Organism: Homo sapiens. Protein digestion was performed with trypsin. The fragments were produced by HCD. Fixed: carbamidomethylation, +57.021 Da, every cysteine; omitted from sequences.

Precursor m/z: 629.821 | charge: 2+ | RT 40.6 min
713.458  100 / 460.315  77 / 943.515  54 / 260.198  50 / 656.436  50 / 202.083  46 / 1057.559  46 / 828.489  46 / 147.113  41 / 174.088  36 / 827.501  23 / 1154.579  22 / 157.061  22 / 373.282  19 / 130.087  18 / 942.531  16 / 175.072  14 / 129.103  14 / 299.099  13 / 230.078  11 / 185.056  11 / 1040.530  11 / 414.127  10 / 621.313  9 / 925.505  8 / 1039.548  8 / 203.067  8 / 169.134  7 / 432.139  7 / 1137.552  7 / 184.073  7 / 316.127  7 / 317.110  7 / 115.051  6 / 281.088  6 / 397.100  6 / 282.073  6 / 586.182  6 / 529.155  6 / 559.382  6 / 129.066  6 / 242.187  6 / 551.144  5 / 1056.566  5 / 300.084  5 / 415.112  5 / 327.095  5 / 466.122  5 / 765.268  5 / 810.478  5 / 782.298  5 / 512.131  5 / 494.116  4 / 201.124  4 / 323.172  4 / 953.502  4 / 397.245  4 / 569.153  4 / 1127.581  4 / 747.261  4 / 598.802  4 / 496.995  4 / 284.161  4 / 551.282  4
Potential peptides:
#1 NSN(deam)DNGPVSILK (secure)
Formula: C52H87N15O21
Matched intensity: 73%
Bonds covered: 10 of 11
Identified fragments: 147.113: y1, 260.198: y2, 373.282: y3, 460.315: y4, 559.382: y5, 656.436: y6, 713.458: y7, 827.501: y8, 942.531: y9, 1057.559: y10, 202.083: b2, 317.110: b3, 432.139: b4, 129.103: y1-H2O, 130.087: y1-NH3, 242.187: y2-H2O, 810.478: y8-NH3, 925.505: y9-NH3, 1039.548: y10-H2O, 1040.530: y10-NH3, 184.073: b2-H2O, 185.056: b2-NH3, 299.099: b3-H2O, 300.084: b3-NH3, 414.127: b4-H2O, 415.112: b4-NH3, 529.155: b5-NH3, 586.182: b6-NH3, 782.298: b8-NH3, 174.088: a2, 621.313: precursor-NH3++, 175.072: internal SN(deam)-CO, 201.124: internal SI, 203.067: internal SN(deam), 230.078: internal DN, 284.161: internal PVS, 397.245: internal PVSI